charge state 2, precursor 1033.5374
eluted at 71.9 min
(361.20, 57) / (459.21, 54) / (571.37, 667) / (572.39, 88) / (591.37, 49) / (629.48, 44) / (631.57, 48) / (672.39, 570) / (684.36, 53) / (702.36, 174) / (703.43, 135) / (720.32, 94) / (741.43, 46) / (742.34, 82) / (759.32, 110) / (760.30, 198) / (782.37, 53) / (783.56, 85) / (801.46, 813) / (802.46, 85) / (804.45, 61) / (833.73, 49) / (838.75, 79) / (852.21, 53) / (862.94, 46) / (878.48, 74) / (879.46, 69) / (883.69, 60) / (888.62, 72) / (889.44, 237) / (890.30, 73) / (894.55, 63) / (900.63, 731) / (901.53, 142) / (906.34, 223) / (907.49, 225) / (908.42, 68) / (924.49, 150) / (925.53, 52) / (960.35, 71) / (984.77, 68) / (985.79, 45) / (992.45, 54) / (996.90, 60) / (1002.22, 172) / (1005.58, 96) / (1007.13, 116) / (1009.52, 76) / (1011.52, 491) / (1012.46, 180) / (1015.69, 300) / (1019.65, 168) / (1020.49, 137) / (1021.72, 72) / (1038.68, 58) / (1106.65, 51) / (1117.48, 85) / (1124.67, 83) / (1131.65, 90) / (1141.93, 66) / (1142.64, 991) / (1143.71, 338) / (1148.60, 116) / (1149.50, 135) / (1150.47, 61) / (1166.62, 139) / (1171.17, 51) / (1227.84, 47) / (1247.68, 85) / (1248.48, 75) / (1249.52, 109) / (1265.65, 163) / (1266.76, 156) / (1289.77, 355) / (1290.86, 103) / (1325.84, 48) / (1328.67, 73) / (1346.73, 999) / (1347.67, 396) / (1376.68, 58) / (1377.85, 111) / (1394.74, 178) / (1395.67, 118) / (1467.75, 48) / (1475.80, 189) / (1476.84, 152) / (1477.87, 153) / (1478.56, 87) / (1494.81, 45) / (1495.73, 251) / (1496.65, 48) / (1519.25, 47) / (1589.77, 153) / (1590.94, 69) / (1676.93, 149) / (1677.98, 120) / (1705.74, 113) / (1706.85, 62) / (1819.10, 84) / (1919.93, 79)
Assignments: y12 1346.73 | y10 1142.64 | y7 801.46 | y8 900.63 | y5 571.37 | y6 672.39 | y12 iso1 1347.67 | y11 1289.77 | y10 iso1 1143.71 | b13 1495.73 | b8-NH3 907.49 | b8-H2O 906.34 | b7-NH3 760.30 | y13 1475.80 | b12 1394.74 | b6-H2O 702.36 | b11 1265.65 | b11 iso1 1266.76 | y14 1589.77 | y13 iso1 1476.84 | b8 924.49 | y15 1676.93 | y8 iso1 901.53 | b10 1166.62 | b10-NH3 1149.50 | y15 iso1 1677.98 | b12 iso1 1395.67 | b10-H2O 1148.60 | b15 1705.74 | b7-H2O 759.32 | y11 iso1 1290.86 | b6 720.32 | y5 iso1 572.39 | y7 iso1 802.46 | b11-H2O 1247.68 | y10-H2O 1124.67 | b17 1919.93 | a9 1009.52 | y12-H2O 1328.67 | y14 iso1 1590.94 | b8-NH3 iso1 908.42 | b15 iso1 1706.85 | b10-NH3 iso1 1150.47 | b12-H2O 1376.68 | y3 361.20 | b4-H2O 459.21 | b8 iso1 925.53 | b5 591.37 | b13 iso1 1496.65 | a13 1467.75
Candidate: EFLSNEGFIEVETPILTK [confident, 99%]
Modifications: none
Molecular formula: C95H148N20O31
Monoisotopic mass: 2065.0619 Da
Matched intensity: 69%

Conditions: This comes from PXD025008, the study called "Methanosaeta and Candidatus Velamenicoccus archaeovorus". Experimental condition: run type: fraction series; organism: Methanosaeta and Candidatus Velamenicoccus archaeovorus (enrichment culture); material: cells; medium: methanogenic medium with limonene as carbon source; extract: 10 000 S pellet (10kS cells); fraction: gel slice 01. Cleavage enzyme: trypsin. The instrument in this experiment was LTQ Orbitrap Velos; ions were fragmented by CID. Fragment m/z values are accurate only to about 0.5.